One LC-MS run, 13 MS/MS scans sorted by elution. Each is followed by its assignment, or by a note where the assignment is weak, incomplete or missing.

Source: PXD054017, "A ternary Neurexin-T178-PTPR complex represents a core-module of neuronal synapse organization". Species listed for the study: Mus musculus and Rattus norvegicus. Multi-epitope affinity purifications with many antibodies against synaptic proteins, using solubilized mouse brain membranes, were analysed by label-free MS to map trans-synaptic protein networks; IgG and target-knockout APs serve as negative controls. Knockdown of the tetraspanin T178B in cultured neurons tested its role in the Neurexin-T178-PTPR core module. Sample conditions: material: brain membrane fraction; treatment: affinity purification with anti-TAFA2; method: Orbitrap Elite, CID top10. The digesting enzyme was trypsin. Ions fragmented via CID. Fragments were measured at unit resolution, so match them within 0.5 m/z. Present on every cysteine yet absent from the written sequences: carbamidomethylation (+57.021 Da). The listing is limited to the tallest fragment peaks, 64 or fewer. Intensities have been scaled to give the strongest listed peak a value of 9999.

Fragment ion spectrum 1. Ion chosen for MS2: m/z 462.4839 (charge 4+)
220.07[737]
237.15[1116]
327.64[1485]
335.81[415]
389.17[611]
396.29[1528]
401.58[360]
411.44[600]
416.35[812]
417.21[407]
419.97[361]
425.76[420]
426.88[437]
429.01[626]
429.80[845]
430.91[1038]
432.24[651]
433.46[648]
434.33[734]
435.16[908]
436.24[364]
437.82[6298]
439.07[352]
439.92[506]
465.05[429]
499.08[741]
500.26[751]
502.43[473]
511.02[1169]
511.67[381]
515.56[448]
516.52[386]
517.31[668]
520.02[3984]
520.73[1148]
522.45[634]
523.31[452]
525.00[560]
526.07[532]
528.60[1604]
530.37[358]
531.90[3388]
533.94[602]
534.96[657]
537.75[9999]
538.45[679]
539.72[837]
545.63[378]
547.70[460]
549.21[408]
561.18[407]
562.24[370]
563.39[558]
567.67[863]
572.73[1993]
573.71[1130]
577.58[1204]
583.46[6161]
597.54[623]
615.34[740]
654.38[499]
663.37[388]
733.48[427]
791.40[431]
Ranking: {"VHE[Dehydrated]ALMKQHHHQNQK": "85%"}
Chemical formula: C79H123N29O21S | Theoretical neutral mass: 1845.9169 Da | Protein's organism: Mus musculus | Measured neutral mass: 1845.906 Da
Ion assignments: b2 at 237.15, y5^2 at 327.64, y3 at 389.17, b7^2 or y6^2 at 396.29, y4 at 517.31, y8^2 or b9^2 at 528.60, y13^3 at 537.75, b14^3 at 567.67, y14^3 at 583.46, y5 at 654.38, b6 at 663.37

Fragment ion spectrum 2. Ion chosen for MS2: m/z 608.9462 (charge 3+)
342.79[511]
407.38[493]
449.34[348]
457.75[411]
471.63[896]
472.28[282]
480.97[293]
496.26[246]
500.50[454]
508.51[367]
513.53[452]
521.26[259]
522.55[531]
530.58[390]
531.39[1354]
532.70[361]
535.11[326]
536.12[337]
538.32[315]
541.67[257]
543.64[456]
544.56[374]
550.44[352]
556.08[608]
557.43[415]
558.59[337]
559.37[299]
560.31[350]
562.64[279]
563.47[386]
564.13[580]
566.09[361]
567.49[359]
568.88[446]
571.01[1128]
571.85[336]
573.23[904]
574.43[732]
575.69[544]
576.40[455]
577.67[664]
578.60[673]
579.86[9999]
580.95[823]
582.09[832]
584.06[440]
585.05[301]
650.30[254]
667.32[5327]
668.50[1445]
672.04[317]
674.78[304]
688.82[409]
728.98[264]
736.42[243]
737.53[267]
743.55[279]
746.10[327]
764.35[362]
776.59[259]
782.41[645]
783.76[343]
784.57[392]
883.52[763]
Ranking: {"RRELEEETN[Deamidated]AFNCR": "99%"}
Chemical formula: C73H117N25O28S | Theoretical neutral mass: 1823.8221 Da | Measured neutral mass: 1823.817 Da
Ion assignments: y3 at 449.34, b7^2 at 471.63, b9-H2O^2 or y9^2 at 571.01, b9^2 at 579.86, y5 at 667.32, y5 isotope at 668.50, y6 at 782.41, y7 at 883.52

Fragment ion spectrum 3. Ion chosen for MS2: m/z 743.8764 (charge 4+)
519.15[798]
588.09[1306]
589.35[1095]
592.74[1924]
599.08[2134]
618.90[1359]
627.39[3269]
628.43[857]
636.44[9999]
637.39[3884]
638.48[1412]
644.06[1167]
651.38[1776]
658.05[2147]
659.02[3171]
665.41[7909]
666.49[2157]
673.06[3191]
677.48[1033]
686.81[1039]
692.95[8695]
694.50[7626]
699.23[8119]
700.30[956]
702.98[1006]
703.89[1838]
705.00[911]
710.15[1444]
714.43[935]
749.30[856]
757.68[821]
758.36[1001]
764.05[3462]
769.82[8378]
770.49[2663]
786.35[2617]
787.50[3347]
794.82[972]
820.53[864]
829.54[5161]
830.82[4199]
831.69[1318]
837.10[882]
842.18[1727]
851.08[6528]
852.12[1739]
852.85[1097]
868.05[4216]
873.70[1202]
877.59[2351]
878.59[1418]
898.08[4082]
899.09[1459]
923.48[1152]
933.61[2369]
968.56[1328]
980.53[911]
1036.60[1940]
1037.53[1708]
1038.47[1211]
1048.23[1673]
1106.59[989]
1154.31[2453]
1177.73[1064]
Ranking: {"RKIPAVPN[Deamidated]GTAAHGEAEPHGGHSGPELQR with an M+1 precursor": "90%"}
Chemical formula: C126H199N43O41 | Theoretical neutral mass: 2970.4809 Da | Protein's organism: Mus musculus | Measured neutral mass: 2971.476 Da (M+1 peak)
Ion assignments: y10^2 at 519.15, b12^2 at 589.35, y12^2 at 636.44, b13^2 at 658.05, b6 at 665.41, b6 isotope at 666.49, y6 at 699.23, y6 isotope at 700.30, y23^3 at 769.82, y7 at 786.35, y16^2 at 829.54, b17^2 at 851.08, b8 at 877.59, b8 isotope at 878.59, y17^2 at 898.08, y8 at 923.48, y18^2 at 933.61, y9 at 980.53, y21^2 at 1048.23, b11 at 1106.59, y23^2 at 1154.31, b12 at 1177.73

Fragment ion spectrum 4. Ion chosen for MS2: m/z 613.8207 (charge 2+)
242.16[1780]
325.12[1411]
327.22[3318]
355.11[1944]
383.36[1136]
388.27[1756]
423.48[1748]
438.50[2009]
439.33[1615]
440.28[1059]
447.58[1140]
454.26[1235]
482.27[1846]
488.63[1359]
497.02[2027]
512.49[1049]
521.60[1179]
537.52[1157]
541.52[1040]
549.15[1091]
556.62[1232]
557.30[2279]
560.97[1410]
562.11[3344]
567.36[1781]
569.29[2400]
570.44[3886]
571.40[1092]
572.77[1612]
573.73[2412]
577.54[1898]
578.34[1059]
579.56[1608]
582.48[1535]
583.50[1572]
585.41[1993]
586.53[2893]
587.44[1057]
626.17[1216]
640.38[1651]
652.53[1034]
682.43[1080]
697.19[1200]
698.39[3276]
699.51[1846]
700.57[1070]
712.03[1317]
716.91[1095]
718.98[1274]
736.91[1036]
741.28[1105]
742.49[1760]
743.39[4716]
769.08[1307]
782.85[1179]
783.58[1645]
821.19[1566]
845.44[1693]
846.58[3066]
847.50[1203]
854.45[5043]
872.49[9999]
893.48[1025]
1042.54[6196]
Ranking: {"LAGLT[Formyl]EPEAAAR": "70%"}
Measured neutral mass: 1225.627 Da
Ion assignments: b3 at 242.16, a4 at 327.22, b4 at 355.11, y4 at 388.27, y11^2 at 557.30, y7 at 743.39, y8 at 872.49, y10 at 1042.54

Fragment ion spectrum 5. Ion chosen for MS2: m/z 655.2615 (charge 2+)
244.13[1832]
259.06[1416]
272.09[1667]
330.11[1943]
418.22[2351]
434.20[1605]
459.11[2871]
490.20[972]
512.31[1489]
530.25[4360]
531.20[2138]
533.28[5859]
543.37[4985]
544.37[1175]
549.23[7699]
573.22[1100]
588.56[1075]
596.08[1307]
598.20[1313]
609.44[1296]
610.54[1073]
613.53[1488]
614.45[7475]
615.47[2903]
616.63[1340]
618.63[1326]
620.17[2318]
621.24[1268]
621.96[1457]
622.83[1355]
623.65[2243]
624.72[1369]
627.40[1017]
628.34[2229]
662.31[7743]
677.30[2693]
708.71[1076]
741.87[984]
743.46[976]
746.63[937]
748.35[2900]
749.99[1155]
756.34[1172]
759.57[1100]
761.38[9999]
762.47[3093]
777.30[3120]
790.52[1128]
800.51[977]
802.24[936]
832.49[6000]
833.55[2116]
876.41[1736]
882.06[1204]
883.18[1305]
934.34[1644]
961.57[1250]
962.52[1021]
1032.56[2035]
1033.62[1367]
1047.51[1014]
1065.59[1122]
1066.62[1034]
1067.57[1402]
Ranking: {"[Formyl]-FEEDVEDGGER": "80%"}
Measured neutral mass: 1308.508 Da
Ion assignments: y4 at 418.22, b3 at 434.20, y5 at 533.28, b4 at 549.23, y6 at 662.31, y7 at 761.38, y7 isotope at 762.47, b6 at 777.30, y8 at 876.41

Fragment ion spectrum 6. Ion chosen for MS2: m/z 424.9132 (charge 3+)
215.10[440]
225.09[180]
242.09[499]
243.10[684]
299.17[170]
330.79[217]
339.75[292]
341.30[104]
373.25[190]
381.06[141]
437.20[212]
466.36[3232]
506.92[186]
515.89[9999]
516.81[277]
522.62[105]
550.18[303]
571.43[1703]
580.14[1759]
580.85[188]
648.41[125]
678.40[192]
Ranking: {"LQ[Deamidated]VPSVFKPTR": "75%", "LQVPSVFKPTR with an M+1 precursor": "10%"}
A deamidated peptide is hard to tell from a heavier isotope of the unmodified one.
Measured neutral mass: 1271.718 Da
Ion assignments for the first candidate: a2 at 215.10, b2 at 243.10, y8^2 at 466.36, y9^2 at 515.89, b10^2 at 550.18, y10-H2O^2 at 571.43, y10^2 at 580.14, y5 at 648.41

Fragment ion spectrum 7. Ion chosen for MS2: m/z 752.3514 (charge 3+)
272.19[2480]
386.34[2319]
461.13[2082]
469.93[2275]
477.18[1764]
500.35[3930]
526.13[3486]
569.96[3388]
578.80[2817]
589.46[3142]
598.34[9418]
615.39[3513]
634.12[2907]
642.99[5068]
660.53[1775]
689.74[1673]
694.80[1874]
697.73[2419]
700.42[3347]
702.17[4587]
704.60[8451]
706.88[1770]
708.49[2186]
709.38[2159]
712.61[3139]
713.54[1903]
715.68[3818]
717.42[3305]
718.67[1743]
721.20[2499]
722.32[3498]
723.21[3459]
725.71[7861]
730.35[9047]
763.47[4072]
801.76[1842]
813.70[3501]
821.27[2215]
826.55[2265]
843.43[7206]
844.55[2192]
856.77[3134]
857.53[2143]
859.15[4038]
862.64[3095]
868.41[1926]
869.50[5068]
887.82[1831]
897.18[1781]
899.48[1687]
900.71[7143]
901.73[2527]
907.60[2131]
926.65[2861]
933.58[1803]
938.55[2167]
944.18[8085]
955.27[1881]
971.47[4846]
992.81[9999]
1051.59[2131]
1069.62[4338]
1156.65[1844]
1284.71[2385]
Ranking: {"[Formyl]-NLHQSNFSLSGAQIDDNNPR": "55%", "NLHQS[Formyl]NFSLSGAQIDDNNPR": "25%"}
The fragments leave the site open.
Measured neutral mass: 2254.032 Da
Ion assignments for the first candidate: y2 at 272.19, y3 at 386.34, y4 at 500.35, b10-H2O^2 at 569.96, b10^2 at 578.80, b11-H2O^2 or y5-NH3 at 598.34, y5 at 615.39, b12^2 at 642.99, b13^2 at 706.88, b6 at 722.32, y6 at 730.35, b14^2 at 763.47, b15^2 at 821.27, y7 at 843.43, y7 isotope at 844.55, b7 at 869.50, b17-H2O^2 at 926.65, b8-H2O at 938.55, y8 at 971.47, b18^2 at 992.81, b9-H2O at 1051.59, b9 at 1069.62, b10 at 1156.65, b12 at 1284.71

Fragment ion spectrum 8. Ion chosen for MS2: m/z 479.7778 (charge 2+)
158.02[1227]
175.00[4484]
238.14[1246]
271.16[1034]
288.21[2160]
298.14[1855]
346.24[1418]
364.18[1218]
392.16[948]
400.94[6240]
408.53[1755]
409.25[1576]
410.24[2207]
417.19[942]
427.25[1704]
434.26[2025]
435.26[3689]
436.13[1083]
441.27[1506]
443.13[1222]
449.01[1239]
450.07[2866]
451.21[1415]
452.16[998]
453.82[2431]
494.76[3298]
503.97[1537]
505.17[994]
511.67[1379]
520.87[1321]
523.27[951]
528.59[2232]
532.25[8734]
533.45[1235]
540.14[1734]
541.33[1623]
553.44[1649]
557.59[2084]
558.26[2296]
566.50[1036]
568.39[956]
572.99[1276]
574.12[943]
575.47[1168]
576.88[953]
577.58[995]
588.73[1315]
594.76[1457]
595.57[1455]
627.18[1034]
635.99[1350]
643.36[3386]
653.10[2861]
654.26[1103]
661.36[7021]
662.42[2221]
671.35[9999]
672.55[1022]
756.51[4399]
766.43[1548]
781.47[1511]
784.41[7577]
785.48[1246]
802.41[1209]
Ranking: {"[Formyl]-LREMLIR": "90%"}
Chemical formula: C41H75N13O11S | Theoretical neutral mass: 957.5430 Da | Measured neutral mass: 957.541 Da
Ion assignments: y1 at 175.00, y2 at 288.21, b2 at 298.14, b3-H2O at 409.25, b3-NH3 at 410.24, b3 at 427.25, y4 at 532.25, b4 at 558.26, y5 at 661.36, y5 isotope at 662.42, b5 at 671.35, b5 isotope at 672.55, b6-H2O at 766.43, b6 at 784.41, b6 isotope at 785.48

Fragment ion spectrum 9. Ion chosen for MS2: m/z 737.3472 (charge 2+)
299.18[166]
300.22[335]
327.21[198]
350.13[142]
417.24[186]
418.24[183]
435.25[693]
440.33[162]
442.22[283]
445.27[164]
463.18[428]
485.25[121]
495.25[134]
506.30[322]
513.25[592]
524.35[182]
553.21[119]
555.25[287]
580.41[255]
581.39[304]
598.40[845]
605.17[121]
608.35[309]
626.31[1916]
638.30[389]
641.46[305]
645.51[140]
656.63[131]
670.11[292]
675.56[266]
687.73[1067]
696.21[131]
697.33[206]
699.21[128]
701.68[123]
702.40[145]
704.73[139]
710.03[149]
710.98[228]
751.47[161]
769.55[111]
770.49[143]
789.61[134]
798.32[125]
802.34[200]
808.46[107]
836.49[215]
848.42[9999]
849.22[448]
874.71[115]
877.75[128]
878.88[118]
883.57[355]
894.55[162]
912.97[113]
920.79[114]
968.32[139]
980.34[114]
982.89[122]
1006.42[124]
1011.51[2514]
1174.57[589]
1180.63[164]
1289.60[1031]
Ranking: {"LADYYPINS[Formyl]DFK": "85%"}
Chemical formula: C69H96N14O22 | Theoretical neutral mass: 1472.6824 Da | Protein's organism: Mus musculus | Measured neutral mass: 1472.680 Da
Ion assignments: b3 at 300.22, a4 at 435.25, b4 at 463.18, a5 at 598.40, b5-H2O at 608.35, b5 at 626.31, y5 at 638.30, b7 at 836.49, y7 at 848.42, y8 at 1011.51, y9 at 1174.57, y10 at 1289.60

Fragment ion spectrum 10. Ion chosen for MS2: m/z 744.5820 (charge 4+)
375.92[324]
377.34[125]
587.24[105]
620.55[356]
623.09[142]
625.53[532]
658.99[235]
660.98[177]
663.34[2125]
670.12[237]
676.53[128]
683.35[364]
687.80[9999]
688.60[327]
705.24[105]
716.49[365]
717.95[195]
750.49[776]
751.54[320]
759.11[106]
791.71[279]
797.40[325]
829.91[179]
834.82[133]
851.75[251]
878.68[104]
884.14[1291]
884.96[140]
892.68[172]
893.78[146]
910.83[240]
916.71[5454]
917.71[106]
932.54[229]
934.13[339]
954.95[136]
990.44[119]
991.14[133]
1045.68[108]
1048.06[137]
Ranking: {"LDPYDS[Phospho]SEDDKEYVGFATLPNQVHR": "40%", "LDPYDSS[Phospho]EDDKEYVGFATLPNQVHR": "35%", "LDPYDSSEDDKEYVGFAT[Phospho]LPNQVHR": "5%"}
The fragments leave the site open.
Measured neutral mass: 2974.299 Da
Ion assignments for the first candidate: y6^2 at 375.92, y11^2 at 620.55, y16^3 at 625.53, y12^2 at 670.12, y6 at 750.49, y22^3 or y23-H3PO4^3 at 884.14, y23^3 at 916.71

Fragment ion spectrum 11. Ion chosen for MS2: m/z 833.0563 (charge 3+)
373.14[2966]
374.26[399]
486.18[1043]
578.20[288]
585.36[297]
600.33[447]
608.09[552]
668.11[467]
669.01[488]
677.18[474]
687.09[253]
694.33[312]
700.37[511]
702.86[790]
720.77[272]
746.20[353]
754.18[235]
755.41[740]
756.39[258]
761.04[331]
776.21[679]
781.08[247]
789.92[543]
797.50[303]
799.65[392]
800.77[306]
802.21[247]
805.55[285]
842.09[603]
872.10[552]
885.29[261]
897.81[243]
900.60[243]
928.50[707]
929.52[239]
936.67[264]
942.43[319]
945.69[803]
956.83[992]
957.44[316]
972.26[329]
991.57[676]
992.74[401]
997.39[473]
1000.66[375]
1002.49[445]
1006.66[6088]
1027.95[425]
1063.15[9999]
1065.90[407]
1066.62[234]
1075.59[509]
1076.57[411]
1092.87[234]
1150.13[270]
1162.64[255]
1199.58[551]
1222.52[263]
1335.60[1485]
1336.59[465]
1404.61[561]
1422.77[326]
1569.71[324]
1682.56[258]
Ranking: {"[Formyl]-GMDYLFSQHDLSFLDDVIPEK": "85%"}
Chemical formula: C113H165N25O37S | Theoretical neutral mass: 2496.1519 Da | Measured neutral mass: 2496.147 Da
Ion assignments: y3 at 373.14, y3 isotope at 374.26, y4 at 486.18, y5 at 585.36, b5 at 608.09, y6 at 700.37, y15^2 at 872.10, y8 at 928.50, y8 isotope at 929.52, y16^2 at 945.69, b16^2 at 956.83, b17^2 at 1006.66, b18^2 at 1063.15, y9 at 1075.59, y9 isotope at 1076.57, y10 at 1162.64, b10 at 1222.52, b11 at 1335.60, b11 isotope at 1336.59, b12-H2O at 1404.61, b12 at 1422.77, b13 at 1569.71

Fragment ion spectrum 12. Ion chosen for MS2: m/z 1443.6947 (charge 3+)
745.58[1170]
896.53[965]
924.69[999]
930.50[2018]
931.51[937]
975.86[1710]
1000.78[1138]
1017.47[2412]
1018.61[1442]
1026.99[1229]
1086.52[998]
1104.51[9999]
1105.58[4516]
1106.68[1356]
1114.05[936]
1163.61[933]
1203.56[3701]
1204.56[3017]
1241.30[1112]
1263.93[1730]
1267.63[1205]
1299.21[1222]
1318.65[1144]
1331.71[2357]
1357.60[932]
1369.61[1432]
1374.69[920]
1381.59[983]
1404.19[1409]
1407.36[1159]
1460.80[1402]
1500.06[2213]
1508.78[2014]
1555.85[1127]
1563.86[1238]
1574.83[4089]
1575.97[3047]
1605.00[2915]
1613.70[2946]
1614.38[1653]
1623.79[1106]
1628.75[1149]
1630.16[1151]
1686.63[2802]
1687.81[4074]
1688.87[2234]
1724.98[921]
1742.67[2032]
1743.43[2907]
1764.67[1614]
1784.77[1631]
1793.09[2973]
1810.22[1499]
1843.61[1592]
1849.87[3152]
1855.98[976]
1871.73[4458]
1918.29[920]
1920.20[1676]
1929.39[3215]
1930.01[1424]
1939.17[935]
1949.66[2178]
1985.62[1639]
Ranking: {"SCILNGTVLLDMHAN[Deamidated]TIEEIADMVLDQQVSSGQLNEDVR": "30%", "SCILNGTVLLDMHAN[Deamidated]TLEEIADMVLDQQVSSGQLNEDVR": "30%", "SCILN[Deamidated]GTVLLDMHANTIEEIADMVLDQQVSSGQLNEDVR": "15%"}
Measured neutral mass: 4328.062 Da
Ion assignments for the first candidate: y8 or a9 at 930.50, y9 at 1017.47, y9 isotope at 1018.61, y10-H2O at 1086.52, y10 at 1104.51, y10 isotope at 1105.58, y11 at 1203.56, y11 isotope at 1204.56, y12 at 1331.71, b14-NH3 at 1508.78, b28^2 at 1563.86, y14 at 1574.83, y14 isotope at 1575.97, b15-NH3 at 1623.79, y29^2 at 1630.16, y30^2 at 1686.63, y15 at 1687.81, y15 isotope at 1688.87, b33^2 at 1793.09, b34^2 at 1849.87, y34^2 at 1871.73

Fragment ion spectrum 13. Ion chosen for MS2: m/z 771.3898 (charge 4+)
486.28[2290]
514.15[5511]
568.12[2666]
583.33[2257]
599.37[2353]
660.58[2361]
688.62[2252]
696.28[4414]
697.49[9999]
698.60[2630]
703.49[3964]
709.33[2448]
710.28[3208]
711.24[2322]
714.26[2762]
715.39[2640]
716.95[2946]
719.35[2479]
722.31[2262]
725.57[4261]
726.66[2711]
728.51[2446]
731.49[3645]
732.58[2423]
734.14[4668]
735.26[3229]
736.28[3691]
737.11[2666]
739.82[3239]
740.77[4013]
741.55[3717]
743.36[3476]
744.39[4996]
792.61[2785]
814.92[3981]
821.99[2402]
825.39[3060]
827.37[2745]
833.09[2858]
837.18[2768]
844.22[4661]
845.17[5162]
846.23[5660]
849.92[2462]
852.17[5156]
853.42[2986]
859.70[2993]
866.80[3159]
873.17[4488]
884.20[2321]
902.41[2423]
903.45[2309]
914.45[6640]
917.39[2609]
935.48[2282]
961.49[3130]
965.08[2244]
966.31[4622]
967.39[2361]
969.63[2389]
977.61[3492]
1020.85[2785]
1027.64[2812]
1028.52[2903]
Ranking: {"FIPM[Oxidation]PVLYGVFLYMGVASLNGVQFMDR with an M+2 precursor": "35%", "FIPM[Oxidation]PVLYGVFLYMGVASLN[Deamidated]GVQFMDR with an M+1 precursor": "15%", "FIPMPVLYGVFLYM[Oxidation]GVASLNGVQFMDR with an M+2 precursor": "10%"}
Measured neutral mass: 3081.530 Da (M+2 peak)
Ion assignments for the first candidate: y4 at 568.12, y5 at 696.28, y13^2 at 697.49, y15^2 or b14^2 at 844.22, y7 at 852.17, b15^2 at 873.17, y8 at 966.31, y8 isotope at 967.39, b8 at 977.61